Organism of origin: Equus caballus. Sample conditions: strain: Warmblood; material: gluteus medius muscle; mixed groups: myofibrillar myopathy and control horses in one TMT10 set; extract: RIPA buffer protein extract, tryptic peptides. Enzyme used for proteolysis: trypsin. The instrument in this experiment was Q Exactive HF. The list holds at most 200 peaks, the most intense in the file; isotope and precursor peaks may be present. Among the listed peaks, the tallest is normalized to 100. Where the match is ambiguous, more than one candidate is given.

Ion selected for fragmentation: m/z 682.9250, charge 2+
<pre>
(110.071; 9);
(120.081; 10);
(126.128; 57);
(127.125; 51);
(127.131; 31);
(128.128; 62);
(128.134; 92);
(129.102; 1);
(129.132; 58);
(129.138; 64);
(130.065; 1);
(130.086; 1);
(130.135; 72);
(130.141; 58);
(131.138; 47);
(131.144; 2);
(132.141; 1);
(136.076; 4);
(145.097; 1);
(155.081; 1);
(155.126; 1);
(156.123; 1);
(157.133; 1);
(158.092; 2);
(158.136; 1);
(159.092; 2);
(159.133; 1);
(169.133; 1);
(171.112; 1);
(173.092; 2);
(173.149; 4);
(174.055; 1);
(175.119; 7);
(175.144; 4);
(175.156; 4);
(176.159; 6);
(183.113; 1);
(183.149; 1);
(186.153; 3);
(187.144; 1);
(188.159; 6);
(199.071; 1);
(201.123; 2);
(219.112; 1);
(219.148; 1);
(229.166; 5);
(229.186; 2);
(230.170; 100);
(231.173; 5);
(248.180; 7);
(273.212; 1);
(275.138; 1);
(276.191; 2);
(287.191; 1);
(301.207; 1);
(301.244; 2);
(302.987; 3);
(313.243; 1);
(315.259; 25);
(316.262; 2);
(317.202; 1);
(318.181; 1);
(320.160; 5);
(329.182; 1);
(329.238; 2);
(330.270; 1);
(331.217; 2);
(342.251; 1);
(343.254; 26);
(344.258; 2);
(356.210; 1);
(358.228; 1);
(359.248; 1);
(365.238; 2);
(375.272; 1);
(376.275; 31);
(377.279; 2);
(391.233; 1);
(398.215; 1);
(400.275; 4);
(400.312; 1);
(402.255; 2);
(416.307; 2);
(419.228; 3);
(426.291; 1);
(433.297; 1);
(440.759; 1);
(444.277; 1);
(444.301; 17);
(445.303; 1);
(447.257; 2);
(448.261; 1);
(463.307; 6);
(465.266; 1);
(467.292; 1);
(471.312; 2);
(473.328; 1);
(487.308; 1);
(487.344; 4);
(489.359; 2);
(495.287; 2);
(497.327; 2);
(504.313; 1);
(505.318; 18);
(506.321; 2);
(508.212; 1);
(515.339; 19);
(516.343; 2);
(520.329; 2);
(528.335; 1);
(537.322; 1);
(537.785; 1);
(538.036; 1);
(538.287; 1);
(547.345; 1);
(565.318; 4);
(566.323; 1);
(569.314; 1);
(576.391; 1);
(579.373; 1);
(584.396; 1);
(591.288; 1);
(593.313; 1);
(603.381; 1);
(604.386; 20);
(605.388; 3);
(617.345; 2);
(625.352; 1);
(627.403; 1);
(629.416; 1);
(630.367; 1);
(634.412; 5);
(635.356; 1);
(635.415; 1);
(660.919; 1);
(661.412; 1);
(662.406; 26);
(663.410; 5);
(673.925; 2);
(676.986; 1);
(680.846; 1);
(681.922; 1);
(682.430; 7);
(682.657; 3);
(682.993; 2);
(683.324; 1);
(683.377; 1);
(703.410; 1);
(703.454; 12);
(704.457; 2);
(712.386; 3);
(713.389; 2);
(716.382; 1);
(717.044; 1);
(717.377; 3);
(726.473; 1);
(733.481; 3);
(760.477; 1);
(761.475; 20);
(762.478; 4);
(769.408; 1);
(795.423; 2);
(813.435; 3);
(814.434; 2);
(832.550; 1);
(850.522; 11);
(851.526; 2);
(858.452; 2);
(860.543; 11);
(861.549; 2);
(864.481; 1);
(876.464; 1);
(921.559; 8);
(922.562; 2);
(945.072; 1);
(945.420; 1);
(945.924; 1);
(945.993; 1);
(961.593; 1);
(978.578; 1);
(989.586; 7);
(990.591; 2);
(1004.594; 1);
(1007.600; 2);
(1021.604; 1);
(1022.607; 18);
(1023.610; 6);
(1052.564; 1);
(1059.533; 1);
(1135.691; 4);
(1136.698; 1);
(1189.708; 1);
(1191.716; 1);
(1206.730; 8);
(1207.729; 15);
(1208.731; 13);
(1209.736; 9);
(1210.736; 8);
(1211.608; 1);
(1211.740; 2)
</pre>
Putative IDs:
  [TMT6plex]-ITAFVVEK[TMT6plex] [near certain, 99%]
Modified residues: a TMT 6/10/11-plex tag on the N-terminus and a TMT 6/10/11-plex tag on K8
Error: -9.3 ppm
Explained intensity: 79%
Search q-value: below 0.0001
Source protein: Very long-chain specific acyl-CoA dehydrogenase, mitochondrial (ACADVL, A0A3Q2H2J1)
Location: 279-286
Measured neutral mass: 1363.835 Da
Peaks accounted for:
376.275 → y1
505.318 → y2
604.386 → y3
703.454 → y4
850.522 → y5
921.559 → y6
1022.607 → y7
343.254 → b1
444.301 → b2
515.339 → b3
662.406 → b4
761.475 → b5
860.543 → b6
989.586 → b7
359.248 → y1-NH3
487.308 → y2-H2O
1004.594 → y7-H2O
426.291 → b2-H2O
497.327 → b3-H2O
315.259 → a1
416.307 → a2
487.344 → a3
634.412 → a4
733.481 → a5
832.550 → a6
961.593 → a7
673.925 → precursor-H2O++
145.097 → internal TA-CO
155.081 → internal TA-H2O
173.092 → internal TA
219.112 → internal AF
318.181 → internal AFV
320.160 → internal TAF
419.228 → internal TAFV
120.081 → Imm-F
230.170 → whole tag
126.128 → tag reporter
127.125 → tag reporter
127.131 → tag reporter
128.128 → tag reporter
128.134 → tag reporter
129.132 → tag reporter
129.138 → tag reporter
130.135 → tag reporter
130.141 → tag reporter
131.138 → tag reporter
131.144 → tag reporter
132.141 → tag reporter isotope
231.173 → whole tag isotope
316.262 → a1 isotope
344.258 → b1 isotope
377.279 → y1 isotope
445.303 → b2 isotope
506.321 → y2 isotope
516.343 → b3 isotope
605.388 → y3 isotope
635.415 → a4 isotope
663.410 → b4 isotope
704.457 → y4 isotope
762.478 → b5 isotope
851.526 → y5 isotope
861.549 → b6 isotope
922.562 → y6 isotope
990.591 → b7 isotope
1023.610 → y7 isotope